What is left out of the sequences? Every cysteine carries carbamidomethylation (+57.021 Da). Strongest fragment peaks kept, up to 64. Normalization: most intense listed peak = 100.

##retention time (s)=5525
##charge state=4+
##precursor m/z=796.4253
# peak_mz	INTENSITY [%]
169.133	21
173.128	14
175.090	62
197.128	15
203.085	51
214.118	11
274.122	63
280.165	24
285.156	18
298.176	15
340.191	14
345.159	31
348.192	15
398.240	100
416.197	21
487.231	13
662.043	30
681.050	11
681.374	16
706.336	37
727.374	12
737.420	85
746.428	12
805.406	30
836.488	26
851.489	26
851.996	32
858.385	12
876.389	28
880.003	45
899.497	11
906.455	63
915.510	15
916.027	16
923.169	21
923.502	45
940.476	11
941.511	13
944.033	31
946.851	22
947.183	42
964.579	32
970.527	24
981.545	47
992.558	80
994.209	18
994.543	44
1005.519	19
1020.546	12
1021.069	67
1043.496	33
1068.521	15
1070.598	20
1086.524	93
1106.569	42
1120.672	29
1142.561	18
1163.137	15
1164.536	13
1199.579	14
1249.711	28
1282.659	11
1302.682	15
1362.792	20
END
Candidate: AMAAAAQDKGQVGPGAGPLELEGVKVPLEPGPK, probability 99%
Modified residues: none
Theoretical neutral mass: 3181.6805 Da
Precursor mass error: -2.6 ppm
Cleavages seen: 21 of 32
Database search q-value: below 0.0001
Precursor neutral mass: 3181.672 Da
Stretches of unproven order: A1-M2, Q7-K9, G10-Q11, P18-L19, G23-V24, P27-E29, P30-K33
Ion assignments: y4 398.240, y7 737.420, y8 836.488, y9 964.579, y11 1120.672, y12 1249.711, y13 1362.792, y14++ 746.428, y16++ 851.489, y17++ 880.003, y18++ 915.510, y19++ 944.033, y20++ 992.558, y20+++ 662.043, y21++ 1021.069, y21+++ 681.050, y22++ 1070.598, y24++ 1163.137, y27+++ 899.497, y28+++ 923.169, y29+++ 946.851, y30+++ 970.527, y31+++ 994.209, b2 203.085, b3 274.122, b4 345.159, b5 416.197, b6 487.231, b11 1043.496, b12 1142.561, b13 1199.579, a2 175.090, int(VP-CO) 169.133, int(VP) 197.128, int(AAA) 214.118, int(GQV) 285.156, y16++ iso1 851.996, y28+++ iso1 923.502, y29+++ iso1 947.183, y31+++ iso1 994.543
Looks chimeric with: EIYFHGEPIPVTVTVTNNTEK, charge 3, m/z 796.74; its peaks: y6 706.336, y7 805.406, b7 876.389, y8 906.455, y9 1005.519, b9 1086.524, y10 1106.569, y12 1302.682

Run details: Sample species: Homo sapiens. Sample details: material: retinal pigment epithelium, organelle-enriched fraction; clinical group: early AMD (Minnesota Grading System stage 2). The peptides result from digestion with trypsin. The instrument was Orbitrap Fusion Lumos.